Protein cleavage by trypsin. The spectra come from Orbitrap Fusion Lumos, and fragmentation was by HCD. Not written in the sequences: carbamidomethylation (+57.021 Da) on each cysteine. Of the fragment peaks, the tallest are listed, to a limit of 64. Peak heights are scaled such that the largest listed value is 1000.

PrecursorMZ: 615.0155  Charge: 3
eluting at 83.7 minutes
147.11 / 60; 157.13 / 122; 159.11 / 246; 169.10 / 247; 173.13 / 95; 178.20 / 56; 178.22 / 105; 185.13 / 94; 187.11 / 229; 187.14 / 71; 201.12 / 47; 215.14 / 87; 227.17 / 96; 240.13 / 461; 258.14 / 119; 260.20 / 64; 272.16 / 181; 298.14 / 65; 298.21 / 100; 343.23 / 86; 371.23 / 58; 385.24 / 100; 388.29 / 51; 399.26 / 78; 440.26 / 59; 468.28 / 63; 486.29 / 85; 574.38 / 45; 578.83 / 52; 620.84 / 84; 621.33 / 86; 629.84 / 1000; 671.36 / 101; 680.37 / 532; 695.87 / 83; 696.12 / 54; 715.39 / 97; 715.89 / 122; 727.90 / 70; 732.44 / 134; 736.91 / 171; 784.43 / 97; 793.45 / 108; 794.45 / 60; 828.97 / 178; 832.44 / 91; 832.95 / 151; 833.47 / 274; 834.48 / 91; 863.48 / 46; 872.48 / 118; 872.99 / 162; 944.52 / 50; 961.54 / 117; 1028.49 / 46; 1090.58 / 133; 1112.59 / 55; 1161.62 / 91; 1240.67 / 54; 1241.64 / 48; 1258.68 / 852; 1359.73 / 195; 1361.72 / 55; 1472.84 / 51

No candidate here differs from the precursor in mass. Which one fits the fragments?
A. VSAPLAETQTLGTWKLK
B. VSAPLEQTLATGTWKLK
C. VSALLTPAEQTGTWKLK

C

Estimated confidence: 99%
Fragment assignments: y1 (147.11), int AL-CO (157.13), a2 (159.11), b2-H2O (169.10), int AL (185.13), b2 (187.11), int LT-CO (187.14), int LT (215.14), int LL (227.17), b3-H2O (240.13), b3 (258.14), y2 (260.20), int SAL (272.16), int PAE (298.14), int ALL (298.21), a4 (343.23), b4 (371.23), int SALL (385.24), y3 (388.29), int ALLT (399.26), y4 (574.38), y11-H2O^2+ (620.84), y11-NH3^2+ (621.33), y11^2+ (629.84), y12-H2O^2+ (671.36), y12^2+ (680.37), y13-H2O^2+ (727.90), y6 (732.44), y13^2+ (736.91), y14^2+ (793.45), y15^2+ (828.97), y16-H2O^2+ (863.48), y16^2+ (872.48), y16^2+ M+1 (872.99), y8-NH3 (944.52), y8 (961.54), y9 (1090.58), y10 (1161.62), y11-H2O (1240.67), y11-NH3 (1241.64), y11 (1258.68), y12 (1359.73)